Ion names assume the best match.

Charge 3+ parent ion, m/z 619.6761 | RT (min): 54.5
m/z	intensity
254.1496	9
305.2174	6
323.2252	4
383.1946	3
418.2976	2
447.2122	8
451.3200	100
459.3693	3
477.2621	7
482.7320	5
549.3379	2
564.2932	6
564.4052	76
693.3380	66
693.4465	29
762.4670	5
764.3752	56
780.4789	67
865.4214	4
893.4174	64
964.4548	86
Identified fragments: [(451.3200, "y1"), (564.4052, "y2"), (693.4465, "y3"), (780.4789, "y4"), (477.2621, "b2"), (564.2932, "b3"), (693.3380, "b4"), (764.3752, "b5"), (893.4174, "b6"), (964.4548, "b7"), (762.4670, "y4-H2O"), (865.4214, "a6")]
Proposed peptides:
1) [TMTpro]-GDSEAEALSEIK[TMTpro] | very high
Formula: C67[13C]14H135N15[15N]4O29; Monoisotopic mass: 1856.0024 Da; Explained intensity: 93%; Bonds covered: 10 of 11; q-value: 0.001; Protein's organism: Homo sapiens; Measured neutral mass: 1856.006 Da

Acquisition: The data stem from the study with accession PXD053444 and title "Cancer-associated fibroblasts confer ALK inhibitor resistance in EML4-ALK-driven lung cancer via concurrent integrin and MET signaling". The sample originates from Homo sapiens. The sample: run type: fraction series; extract: whole proteome (no phospho-enrichment); tmt channels: vehicle (DMSO) or ALK inhibitor (AL1), monoculture or coculture with fibroblasts, 4 replicates each; fraction: 05. The peptides come from proteins digested with trypsin. Note that the instrument was Q Exactive.